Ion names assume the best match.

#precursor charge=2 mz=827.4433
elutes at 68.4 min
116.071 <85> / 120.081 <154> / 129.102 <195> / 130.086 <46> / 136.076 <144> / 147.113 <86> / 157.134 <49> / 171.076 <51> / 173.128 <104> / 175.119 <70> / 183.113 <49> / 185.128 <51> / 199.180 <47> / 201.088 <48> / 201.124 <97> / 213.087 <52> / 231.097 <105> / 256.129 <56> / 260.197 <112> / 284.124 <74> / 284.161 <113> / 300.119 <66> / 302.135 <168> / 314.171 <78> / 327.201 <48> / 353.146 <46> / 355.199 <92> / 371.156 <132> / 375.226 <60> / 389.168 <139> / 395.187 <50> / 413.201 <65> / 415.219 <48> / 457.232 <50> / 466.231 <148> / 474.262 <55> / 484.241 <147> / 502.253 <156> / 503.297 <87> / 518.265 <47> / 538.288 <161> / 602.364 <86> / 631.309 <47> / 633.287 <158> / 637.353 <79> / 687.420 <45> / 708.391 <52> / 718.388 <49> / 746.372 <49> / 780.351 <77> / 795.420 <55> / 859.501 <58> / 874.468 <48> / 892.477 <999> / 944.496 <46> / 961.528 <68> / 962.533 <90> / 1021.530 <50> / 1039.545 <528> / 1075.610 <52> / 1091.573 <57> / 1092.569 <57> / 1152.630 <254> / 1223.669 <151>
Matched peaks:
147.113	y1+
260.197	y2+
375.226	y3+
538.288	y4+
637.353	y5+
708.391	y6+
795.420	y7+
892.477	y8+
1039.545	y9+
1152.630	y10+
1223.669	y11+
201.124	b2+
502.253	b5+
129.102	y1-H2O+
130.086	y1-NH3+
874.468	y8-H2O+
1021.530	y9-H2O+
183.113	b2-H2O+
284.161	b3-H2O+
413.201	b4-H2O+
484.241	b5-H2O+
173.128	a2+
157.134	int AL-CO
185.128	int AL
201.088	int EA
213.087	int TE-H2O
231.097	int TE
256.129	int PSA
284.124	int TEA-H2O
302.135	int TEA
314.171	int EAL
355.199	int PSAV
389.168	int STEA
415.219	int TEAL
518.265	int PSAVY
633.287	int PSAVYD
120.081	imm(F)
136.076	imm(Y)
Best match: LSTEALFPSAVYDLK, probability 99%
Modified residues: none | Elemental formula: C77H120N16O24 | Monoisotopic mass: 1652.8661 Da | Precursor error: +3.6 ppm | Bonds covered: 12 of 14 | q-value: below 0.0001 | Precursor neutral mass: 1652.872 Da

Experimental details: The sample derives from Maribacter sp. MAR_2009_72. Sample details: strain: MAR_2009_72 (DSM 29384); material: cells; medium: HaHa_100V with 0.3 g/L casamino acids; treatment: galactose; dose: 2 g/L; time: harvest at OD600 0.25. The digestion used trypsin. The instrument was Q Exactive HF, and the fragmentation method was HCD.